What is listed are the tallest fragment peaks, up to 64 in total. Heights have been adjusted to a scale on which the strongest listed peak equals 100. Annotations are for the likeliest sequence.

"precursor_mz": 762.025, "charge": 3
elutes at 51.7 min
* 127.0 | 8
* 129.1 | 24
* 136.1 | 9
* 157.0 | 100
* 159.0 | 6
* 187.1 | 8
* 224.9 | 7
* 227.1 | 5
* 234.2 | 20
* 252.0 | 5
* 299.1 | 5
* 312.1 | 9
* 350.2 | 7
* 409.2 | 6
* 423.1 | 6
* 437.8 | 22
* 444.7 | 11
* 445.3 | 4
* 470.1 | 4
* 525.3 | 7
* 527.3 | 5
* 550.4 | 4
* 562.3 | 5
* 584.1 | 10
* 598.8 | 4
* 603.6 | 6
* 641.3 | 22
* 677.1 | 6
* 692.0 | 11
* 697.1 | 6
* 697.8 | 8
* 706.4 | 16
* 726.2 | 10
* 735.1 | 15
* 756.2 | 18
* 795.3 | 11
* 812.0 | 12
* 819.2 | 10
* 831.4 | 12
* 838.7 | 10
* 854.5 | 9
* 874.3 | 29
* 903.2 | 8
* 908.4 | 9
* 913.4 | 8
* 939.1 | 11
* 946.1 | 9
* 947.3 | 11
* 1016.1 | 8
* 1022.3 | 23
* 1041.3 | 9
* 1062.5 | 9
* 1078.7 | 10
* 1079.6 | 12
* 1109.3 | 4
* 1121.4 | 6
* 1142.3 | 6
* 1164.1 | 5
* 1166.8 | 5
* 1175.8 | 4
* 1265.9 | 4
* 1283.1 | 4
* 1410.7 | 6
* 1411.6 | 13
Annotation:
129.1,y1-H2O
136.1,immonium Y
234.2,y2
437.8,y8²⁺
444.7,b7²⁺
470.1,b4
584.1,b9²⁺
641.3,b10²⁺
819.2,b13²⁺
854.5,b14²⁺
874.3,y8
1022.3,y17²⁺
1078.7,y18²⁺
1166.8,b9
1410.7,b11
Interpretation: KLLDRFDYDDEPEAVEDSK [0.99]
Elemental formula: C99H150N24O38
Calculated mass: 2283.0543 Da
Backbone bonds with an ion: 10 of 18
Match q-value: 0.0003
Protein's organism: Mus musculus
Precursor neutral mass: 2283.053 Da
Order taken from the database: L3-D4, R5-D7, Y8-D9, P12-E13, V15-D17, S18-K19

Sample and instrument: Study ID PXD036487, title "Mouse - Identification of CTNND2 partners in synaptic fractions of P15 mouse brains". Species of origin: Mus musculus. Conditions of this sample: strain: Swiss; material: brain synaptic membrane fraction; time: postnatal day 15. Proteolysis was carried out with trypsin. Precursors were fragmented using HCD; instrument: Orbitrap Fusion. Low-resolution MS/MS; allow 0.5 m/z on fragment masses.